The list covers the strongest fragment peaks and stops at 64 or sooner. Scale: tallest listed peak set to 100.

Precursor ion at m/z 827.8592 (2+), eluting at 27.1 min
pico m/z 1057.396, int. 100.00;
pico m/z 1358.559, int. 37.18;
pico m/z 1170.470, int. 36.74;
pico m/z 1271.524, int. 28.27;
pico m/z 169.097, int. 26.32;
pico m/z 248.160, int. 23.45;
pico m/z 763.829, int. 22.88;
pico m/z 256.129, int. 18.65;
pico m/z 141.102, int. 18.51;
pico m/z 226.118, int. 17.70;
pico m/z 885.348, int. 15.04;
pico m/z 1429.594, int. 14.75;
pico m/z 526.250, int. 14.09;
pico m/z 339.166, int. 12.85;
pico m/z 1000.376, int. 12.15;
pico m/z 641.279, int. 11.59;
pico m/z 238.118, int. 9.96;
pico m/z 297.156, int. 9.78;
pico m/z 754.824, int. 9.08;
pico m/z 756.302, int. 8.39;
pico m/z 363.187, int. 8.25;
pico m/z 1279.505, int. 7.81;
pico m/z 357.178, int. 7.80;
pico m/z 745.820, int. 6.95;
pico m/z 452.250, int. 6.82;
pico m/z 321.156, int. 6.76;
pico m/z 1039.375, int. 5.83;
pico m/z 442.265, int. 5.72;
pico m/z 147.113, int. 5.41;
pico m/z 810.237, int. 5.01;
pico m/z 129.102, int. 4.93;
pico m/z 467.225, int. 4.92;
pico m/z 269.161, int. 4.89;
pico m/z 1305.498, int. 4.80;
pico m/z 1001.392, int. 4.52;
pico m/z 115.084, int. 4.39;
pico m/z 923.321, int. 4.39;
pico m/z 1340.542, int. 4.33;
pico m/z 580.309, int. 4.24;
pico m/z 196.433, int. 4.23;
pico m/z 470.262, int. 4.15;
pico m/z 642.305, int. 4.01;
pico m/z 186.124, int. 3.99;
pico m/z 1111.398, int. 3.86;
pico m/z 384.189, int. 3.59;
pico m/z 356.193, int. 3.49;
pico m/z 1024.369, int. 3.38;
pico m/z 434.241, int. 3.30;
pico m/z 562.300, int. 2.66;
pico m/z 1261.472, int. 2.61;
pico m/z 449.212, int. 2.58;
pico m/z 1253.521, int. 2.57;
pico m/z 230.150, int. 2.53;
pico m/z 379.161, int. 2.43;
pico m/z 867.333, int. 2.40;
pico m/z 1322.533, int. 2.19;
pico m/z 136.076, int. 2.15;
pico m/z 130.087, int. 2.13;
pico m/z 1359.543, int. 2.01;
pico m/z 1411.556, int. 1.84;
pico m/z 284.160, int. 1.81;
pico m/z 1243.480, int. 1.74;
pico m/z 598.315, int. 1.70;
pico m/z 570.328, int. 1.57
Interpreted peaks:
| m/z | ion |
|---|---|
| 147.11 | y1 |
| 248.16 | y2 |
| 363.19 | y3 |
| 526.25 | y4 |
| 641.28 | y5 |
| 756.30 | y6 |
| 885.35 | y7 |
| 1000.38 | y8 |
| 1057.40 | y9 |
| 1170.47 | y10 |
| 1271.52 | y11 |
| 1358.56 | y12 |
| 1429.59 | y13 |
| 763.83 | y14++ |
| 226.12 | b3 |
| 297.16 | b4 |
| 384.19 | b5 |
| 598.32 | b7 |
| 129.10 | y1-H2O |
| 130.09 | y1-NH3 |
| 230.15 | y2-H2O |
| 867.33 | y7-H2O |
| 1039.38 | y9-H2O |
| 1253.52 | y11-H2O |
| 1340.54 | y12-H2O |
| 754.82 | y14-H2O++ |
| 467.23 | b6-H2O |
| 580.31 | b7-H2O |
| 269.16 | a4 |
| 356.19 | a5 |
| 570.33 | a7 |
| 141.10 | int(AP-CO) |
| 169.10 | int(AP) |
| 238.12 | int(PAS-H2O) |
| 256.13 | int(PAS) |
| 357.18 | int(PAST) |
| 470.26 | int(PASTL) |
| 136.08 | imm. Y |
Peptide matches:
* GAPASTLGDEDDYDTK (prob. 0.99)
Calculated monoisotopic mass: 1653.7006 Da; Precursor error: +2.0 ppm; Bond coverage: 14 of 15; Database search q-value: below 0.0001; Source protein: Uncharacterized protein (SMACR_07800, A0A8S8ZH30); Protein positions: 892-907; Species: Sordaria macrospora; Neutral mass: 1653.704 Da; Order not fixed by the main ion series: G1-A2

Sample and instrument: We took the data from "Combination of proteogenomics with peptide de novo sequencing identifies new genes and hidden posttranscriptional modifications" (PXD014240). Sample organism: Sordaria macrospora. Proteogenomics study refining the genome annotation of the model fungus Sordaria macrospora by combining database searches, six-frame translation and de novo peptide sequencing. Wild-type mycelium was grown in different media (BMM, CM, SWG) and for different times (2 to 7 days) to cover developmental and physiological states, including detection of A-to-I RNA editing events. Experimental condition: strain: R19027 (wild type); genotype: wild type; genome: PRJNA391581; material: mycelium; time: 7 days; medium: BMM liquid medium; method: trypsin digestion, pH 8. The protease used was trypsin.